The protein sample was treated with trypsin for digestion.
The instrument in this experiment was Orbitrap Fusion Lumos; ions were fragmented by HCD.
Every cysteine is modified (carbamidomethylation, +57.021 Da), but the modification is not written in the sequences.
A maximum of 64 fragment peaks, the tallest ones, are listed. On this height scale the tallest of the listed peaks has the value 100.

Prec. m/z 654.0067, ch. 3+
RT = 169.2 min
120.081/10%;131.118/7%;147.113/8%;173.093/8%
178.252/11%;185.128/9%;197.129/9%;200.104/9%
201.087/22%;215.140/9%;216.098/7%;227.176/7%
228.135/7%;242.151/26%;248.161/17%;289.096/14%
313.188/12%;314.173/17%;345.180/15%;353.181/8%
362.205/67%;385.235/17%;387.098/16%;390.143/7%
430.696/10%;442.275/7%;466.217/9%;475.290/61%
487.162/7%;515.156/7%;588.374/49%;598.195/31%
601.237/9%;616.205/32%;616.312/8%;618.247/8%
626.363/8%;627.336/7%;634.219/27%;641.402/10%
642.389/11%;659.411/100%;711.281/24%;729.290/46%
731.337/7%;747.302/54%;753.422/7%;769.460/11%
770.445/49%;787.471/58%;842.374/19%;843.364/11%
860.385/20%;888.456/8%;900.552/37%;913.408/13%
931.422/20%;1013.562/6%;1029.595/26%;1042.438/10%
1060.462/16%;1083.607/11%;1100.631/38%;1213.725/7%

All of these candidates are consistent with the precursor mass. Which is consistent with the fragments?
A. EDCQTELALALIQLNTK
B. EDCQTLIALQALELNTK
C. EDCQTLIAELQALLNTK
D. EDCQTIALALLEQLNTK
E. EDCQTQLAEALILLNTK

C, which is EDCQTLIAELQALLNTK. Count of matched b and y ions: 7 for A, 11 for B, 16 for C, 9 for D and 6 for E.

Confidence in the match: high
Annotated peaks: y_6 (659.411), y_3 (362.205), y_4 (475.290), y_7 (787.471), b_6 (747.302), y_7-NH3 (770.445), y_5 (588.374), b_6-H2O (729.290), y_10 (1100.631), y_8 (900.552), b_5-H2O (616.205), b_5 (634.219), y_9 (1029.595), internal-LQ (242.151), internal-AE (201.087), b_7 (860.385), b_8 (931.422), b_7-H2O (842.374), internal-IAE (314.173), y_2 (248.161), y_7-H2O^2 (385.235), b_3-H2O (387.098), b_9 (1060.462), y_3-NH3 (345.180), internal-CQ (289.096), b_8-H2O (913.408), internal-LQA (313.188), y_10-NH3 (1083.607), y_7-H2O (769.460), b_7-NH3 (843.364), y_6-NH3 (642.389), y_6-H2O (641.402), internal-TL-H2O (197.129), internal-QA (200.104), internal-IA (185.128), internal-TL (215.140), y_1 (147.113), y_3-NH3^2 (173.093), internal-CQT (390.143), y_11 (1213.725), internal-LI (227.176), internal-NT (216.098), b_4-H2O (515.156), internal-LN (228.135)